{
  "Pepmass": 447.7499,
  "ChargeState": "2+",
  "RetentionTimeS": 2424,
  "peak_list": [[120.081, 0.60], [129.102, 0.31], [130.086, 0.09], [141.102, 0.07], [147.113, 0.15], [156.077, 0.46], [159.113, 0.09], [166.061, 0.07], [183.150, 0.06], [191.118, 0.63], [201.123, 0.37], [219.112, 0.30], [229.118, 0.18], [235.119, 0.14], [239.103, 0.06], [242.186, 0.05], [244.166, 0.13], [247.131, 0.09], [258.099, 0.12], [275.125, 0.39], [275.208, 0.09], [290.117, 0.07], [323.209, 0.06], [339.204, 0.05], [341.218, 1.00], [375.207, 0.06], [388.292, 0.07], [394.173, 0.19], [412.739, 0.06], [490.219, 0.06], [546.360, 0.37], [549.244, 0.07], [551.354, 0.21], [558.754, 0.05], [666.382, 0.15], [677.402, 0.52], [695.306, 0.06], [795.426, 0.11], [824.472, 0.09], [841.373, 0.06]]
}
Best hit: VEDPLPPK
Certainty: 99%
Mods: none
Molecular formula: C41H67N9O13
Bond coverage: 6 of 7
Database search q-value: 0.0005
From protein: Remodeling and spacing factor 1-like (LOC113497447, A0A7E5VXF6)
Assigned peaks: 129.102: y1-H2O | 130.086: y1-NH3 | 147.113: y1 | 201.123: a2 | 229.118: b2 | 244.166: y2 | 323.209: y3-H2O | 341.218: y3 | 551.354: y5 | 666.382: y6 | 795.426: y7

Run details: The specimen is from Trichoplusia ni. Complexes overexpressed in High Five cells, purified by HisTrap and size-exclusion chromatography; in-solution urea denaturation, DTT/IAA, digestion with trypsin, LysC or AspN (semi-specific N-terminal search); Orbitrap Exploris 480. Conditions of this sample: strain: High Five cells; material: purified recombinant human UBR4/KCMF1/CALM1 complex with copurified insect proteins; extract: HisTrap affinity and size-exclusion purification. Digestion: trypsin. These are HCD spectra acquired on Orbitrap Exploris 480.